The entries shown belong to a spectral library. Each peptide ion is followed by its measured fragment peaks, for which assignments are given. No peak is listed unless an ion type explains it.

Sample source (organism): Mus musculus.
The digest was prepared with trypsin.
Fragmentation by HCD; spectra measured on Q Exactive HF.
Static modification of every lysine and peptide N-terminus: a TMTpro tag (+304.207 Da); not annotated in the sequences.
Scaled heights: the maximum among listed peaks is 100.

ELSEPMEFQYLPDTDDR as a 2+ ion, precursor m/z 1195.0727
m/z: 112.088; Int: 3 [Imm-R-NH3],
m/z: 158.093; Int: 4 [y1-NH3],
m/z: 175.120; Int: 68 [y1],
m/z: 229.102; Int: 6 [internal PM],
m/z: 273.120; Int: 6 [y2-NH3],
m/z: 276.135; Int: 5 [internal FQ],
m/z: 290.147; Int: 100 [y2],
m/z: 305.216; Int: 11 [intact tag],
m/z: 358.145; Int: 15 [internal EPM],
m/z: 388.148; Int: 4 [y3-NH3],
m/z: 405.175; Int: 5 [y3],
m/z: 406.264; Int: 21 [a1],
m/z: 429.164; Int: 6 [internal PDTD],
m/z: 434.259; Int: 68 [b1],
m/z: 505.214; Int: 4 [internal PMEF],
m/z: 506.223; Int: 74 [y4],
m/z: 519.350; Int: 6 [a2],
m/z: 544.192; Int: 6 [internal PDTDD],
m/z: 547.345; Int: 33 [b2],
m/z: 616.369; Int: 3 [b3-H2O],
m/z: 633.273; Int: 12 [internal PMEFQ],
m/z: 634.378; Int: 28 [b3],
m/z: 701.276; Int: 4 [y6-NH3],
m/z: 718.305; Int: 51 [y6],
m/z: 735.426; Int: 16 [a4],
m/z: 745.410; Int: 16 [b4-H2O],
m/z: 763.421; Int: 65 [b4],
m/z: 796.339; Int: 5 [internal PMEFQY],
m/z: 831.389; Int: 11 [y7],
m/z: 991.513; Int: 5 [b6],
m/z: 994.454; Int: 6 [y8],
m/z: 1120.558; Int: 14 [b7],
m/z: 1122.513; Int: 3 [y9],
m/z: 1267.627; Int: 6 [b8],
m/z: 1269.580; Int: 16 [y10],
m/z: 1395.681; Int: 11 [b9],
m/z: 1626.716; Int: 32 [y13]
Estimated confidence: confident, 99%

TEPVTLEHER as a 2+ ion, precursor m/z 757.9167
m/z: 110.072; Int: 27 [Imm-H],
m/z: 175.120; Int: 54 [y1],
m/z: 304.163; Int: 5 [y2],
m/z: 305.216; Int: 5 [intact tag],
m/z: 406.265; Int: 15 [b1],
m/z: 424.196; Int: 25 [y3-NH3],
m/z: 441.223; Int: 67 [y3],
m/z: 481.243; Int: 5 [internal TLEH],
m/z: 507.313; Int: 6 [a2],
m/z: 535.308; Int: 38 [b2],
m/z: 540.305; Int: 7 [internal PVTLE],
m/z: 570.267; Int: 5 [y4],
m/z: 606.335; Int: 5 [b8^2],
m/z: 677.367; Int: 6 [internal PVTLEH],
m/z: 683.349; Int: 6 [y5],
m/z: 731.430; Int: 8 [b4],
m/z: 748.910; Int: 8 [prec-H2O^2],
m/z: 767.374; Int: 5 [y6-NH3],
m/z: 784.401; Int: 6 [y6],
m/z: 832.475; Int: 6 [b5],
m/z: 945.563; Int: 5 [b6],
m/z: 963.495; Int: 7 [y8-NH3],
m/z: 980.521; Int: 100 [y8],
m/z: 1074.603; Int: 18 [b7]
Estimated confidence: confident, 99%